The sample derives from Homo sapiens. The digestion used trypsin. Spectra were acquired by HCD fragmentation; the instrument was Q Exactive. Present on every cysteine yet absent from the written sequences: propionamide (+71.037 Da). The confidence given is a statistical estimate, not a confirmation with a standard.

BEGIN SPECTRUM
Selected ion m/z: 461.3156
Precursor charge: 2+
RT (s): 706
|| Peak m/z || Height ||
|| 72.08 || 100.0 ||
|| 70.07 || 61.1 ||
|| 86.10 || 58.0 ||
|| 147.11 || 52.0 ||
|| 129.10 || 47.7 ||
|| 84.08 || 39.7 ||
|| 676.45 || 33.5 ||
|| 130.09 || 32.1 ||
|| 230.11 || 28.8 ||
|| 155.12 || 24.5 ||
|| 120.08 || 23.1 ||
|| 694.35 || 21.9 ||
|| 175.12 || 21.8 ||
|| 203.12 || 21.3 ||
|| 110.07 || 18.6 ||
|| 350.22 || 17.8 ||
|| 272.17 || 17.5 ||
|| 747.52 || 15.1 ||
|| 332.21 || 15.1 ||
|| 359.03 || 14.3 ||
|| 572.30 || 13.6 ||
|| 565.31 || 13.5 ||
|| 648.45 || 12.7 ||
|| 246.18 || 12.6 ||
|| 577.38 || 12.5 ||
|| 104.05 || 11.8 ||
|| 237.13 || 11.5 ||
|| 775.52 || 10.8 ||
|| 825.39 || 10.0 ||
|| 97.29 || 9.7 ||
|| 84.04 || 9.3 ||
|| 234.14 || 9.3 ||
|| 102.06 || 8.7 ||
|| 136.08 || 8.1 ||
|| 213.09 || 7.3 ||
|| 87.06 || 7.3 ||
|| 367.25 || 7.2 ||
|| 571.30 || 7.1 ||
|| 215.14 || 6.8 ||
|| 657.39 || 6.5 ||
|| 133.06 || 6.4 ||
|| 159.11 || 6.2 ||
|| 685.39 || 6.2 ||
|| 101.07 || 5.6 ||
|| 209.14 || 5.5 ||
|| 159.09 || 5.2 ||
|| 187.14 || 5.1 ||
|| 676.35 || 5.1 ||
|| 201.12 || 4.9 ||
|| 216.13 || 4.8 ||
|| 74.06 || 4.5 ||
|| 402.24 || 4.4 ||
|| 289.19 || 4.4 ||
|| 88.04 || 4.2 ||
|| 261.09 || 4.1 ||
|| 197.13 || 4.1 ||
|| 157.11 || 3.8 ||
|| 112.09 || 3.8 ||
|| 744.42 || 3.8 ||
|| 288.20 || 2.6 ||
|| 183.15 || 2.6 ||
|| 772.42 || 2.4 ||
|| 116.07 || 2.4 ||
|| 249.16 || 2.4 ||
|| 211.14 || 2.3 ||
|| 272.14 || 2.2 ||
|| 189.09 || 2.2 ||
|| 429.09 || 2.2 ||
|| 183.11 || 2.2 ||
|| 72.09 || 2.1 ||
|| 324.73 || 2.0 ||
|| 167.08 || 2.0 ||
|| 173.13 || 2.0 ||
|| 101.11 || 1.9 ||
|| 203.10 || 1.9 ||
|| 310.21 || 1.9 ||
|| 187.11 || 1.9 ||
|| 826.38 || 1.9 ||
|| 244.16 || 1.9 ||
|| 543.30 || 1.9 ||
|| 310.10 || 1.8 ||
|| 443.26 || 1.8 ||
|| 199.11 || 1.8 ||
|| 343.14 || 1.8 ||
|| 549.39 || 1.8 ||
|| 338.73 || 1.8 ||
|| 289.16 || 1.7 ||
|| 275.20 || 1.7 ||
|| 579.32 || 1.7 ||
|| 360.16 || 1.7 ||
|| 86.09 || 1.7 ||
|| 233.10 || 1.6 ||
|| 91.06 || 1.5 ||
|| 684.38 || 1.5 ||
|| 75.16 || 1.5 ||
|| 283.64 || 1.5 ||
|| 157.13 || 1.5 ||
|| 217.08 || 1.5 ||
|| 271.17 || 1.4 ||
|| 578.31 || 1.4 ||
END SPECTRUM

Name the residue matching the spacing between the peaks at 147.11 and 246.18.
The spacing of 99.07 matches valine (V), whose residue mass is 99.07.

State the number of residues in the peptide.
Length: 8 residues.

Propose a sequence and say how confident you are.
PLRPIVVK [0.90]

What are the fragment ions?
72.08: imm(V), 70.07: imm(P), 86.10: imm(L/I), 147.11: y1, 129.10: y1-H2O, 84.08: imm(K-NH3), 676.45: b6, 130.09: y1-NH3, 350.22: b3-NH3, 747.52: a7, 648.45: a6, 246.18: y2, 577.38: b5, 775.52: b7, 367.25: b3, 289.19: b5²⁺, 112.09: imm(R-NH3), 183.15: a2, 211.14: b2, 101.11: imm(K), 310.21: internal PIV, 549.39: a5, 338.73: b6²⁺

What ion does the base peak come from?
You are looking at imm(V) at m/z 72.08, which corresponds to the immonium ion of valine.